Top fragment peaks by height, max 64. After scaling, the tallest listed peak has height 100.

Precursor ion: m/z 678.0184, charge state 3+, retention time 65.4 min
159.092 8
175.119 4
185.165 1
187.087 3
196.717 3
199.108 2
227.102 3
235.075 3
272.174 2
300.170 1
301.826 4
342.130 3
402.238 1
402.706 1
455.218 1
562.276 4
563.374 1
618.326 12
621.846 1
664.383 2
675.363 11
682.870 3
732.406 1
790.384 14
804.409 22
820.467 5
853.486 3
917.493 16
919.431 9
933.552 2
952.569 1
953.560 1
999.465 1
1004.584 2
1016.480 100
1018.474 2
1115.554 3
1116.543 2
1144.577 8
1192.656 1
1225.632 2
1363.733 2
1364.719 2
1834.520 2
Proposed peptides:
1) KM(ox)GATIWLVPEDIC(cam)QVR | 0.99
Modifications: oxidation on M2 and carbamidomethylation on C14 | Matched intensity: 80% | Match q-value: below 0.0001 | Protein match: Fimbrin (SMACR_06170, A0A8S8ZRL9) | Protein positions: 614-630 | Organism: Sordaria macrospora | Observed mass: 2031.033 Da
Peak annotations:
immonium W	159.092
y1	175.119
PE-CO internal	199.108
PE internal	227.102
IW-CO internal	272.174
IW internal	300.170
PED internal	342.130
b7++	402.706
y4	562.276
b6	618.326
y5	675.363
y6	790.384
b7	804.409
b8-CH4SO	853.486
b8	917.493
y7	919.431
y8-NH3	999.465
y8	1016.480
y9	1115.554
b11-NH3	1225.632
Probably co-isolated: M(ox)SSTFVGNSTAIQELFKR, charge 3, m/z 678.01; its peaks: b2 235.075, y6 820.467, y7 933.552, y8 1004.584, y12 1363.733

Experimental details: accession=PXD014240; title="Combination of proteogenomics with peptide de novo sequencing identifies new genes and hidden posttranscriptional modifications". The material is from Sordaria macrospora. Sample conditions: strain: R19027 (wild type); genotype: wild type; genome: PRJNA391581; material: mycelium; time: 7 days; medium: BMM liquid medium; method: trypsin digestion, pH 8. Protein cleavage by trypsin.